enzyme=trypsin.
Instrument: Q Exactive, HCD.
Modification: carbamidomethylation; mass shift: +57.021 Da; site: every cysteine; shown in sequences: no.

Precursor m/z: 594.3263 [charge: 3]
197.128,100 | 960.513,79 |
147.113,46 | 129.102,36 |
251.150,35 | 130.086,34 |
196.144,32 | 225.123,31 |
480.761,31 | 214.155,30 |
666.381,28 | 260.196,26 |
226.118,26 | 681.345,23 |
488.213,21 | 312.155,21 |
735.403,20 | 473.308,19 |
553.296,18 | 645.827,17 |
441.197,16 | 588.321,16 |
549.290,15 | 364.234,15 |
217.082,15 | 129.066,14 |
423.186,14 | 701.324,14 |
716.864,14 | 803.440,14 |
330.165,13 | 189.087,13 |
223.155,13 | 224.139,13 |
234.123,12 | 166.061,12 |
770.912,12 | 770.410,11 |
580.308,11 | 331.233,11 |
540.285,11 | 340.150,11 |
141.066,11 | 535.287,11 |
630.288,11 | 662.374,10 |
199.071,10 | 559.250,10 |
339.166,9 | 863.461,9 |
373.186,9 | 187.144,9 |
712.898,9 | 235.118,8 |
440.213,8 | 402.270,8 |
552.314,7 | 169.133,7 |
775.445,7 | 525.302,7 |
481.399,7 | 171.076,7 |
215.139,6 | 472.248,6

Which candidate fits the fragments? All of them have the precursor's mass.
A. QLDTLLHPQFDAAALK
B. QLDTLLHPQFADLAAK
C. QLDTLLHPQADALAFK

Candidate A: QLDTLLHPQFDAAALK.

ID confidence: 99%
What each peak is: 197.128 [int TL-H2O], 960.513 [y9], 147.113 [y1], 129.102 [y1-H2O], 251.150 [int LH], 130.086 [y1-NH3], 225.123 [b2-NH3], 480.761 [y9^2+], 214.155 [a2], 666.381 [b6-H2O], 260.196 [y2], 226.118 [int PQ], 681.345 [b12-H2O^2+], 488.213 [int PQFD], 312.155 [int LDT-H2O], 735.403 [y7], 473.308 [y5], 553.296 [b5-H2O], 645.827 [b11-H2O^2+], 441.197 [b4-NH3], 588.321 [parent-H2O^3+], 549.290 [y10^2+], 364.234 [int LLH], 217.082 [int DT], 716.864 [b13-H2O^2+], 803.440 [b7-H2O], 330.165 [int LDT], 189.087 [int DT-CO], 223.155 [int LH-CO], 224.139 [b2-H2O], 770.912 [y14^2+ isotope], 770.410 [y14^2+], 331.233 [y3], 540.285 [y10-H2O^2+], 340.150 [b3-NH3], 630.288 [int PQFDAA], 662.374 [y12^2+], 199.071 [int DT-H2O], 559.250 [int PQFDA], 339.166 [b3-H2O], 863.461 [y8], 373.186 [int PQF], 187.144 [int TL-CO], 712.898 [y13^2+], 235.118 [int HP], 440.213 [b4-H2O], 402.270 [y4], 215.139 [int TL], 472.248 [y9-NH3^2+]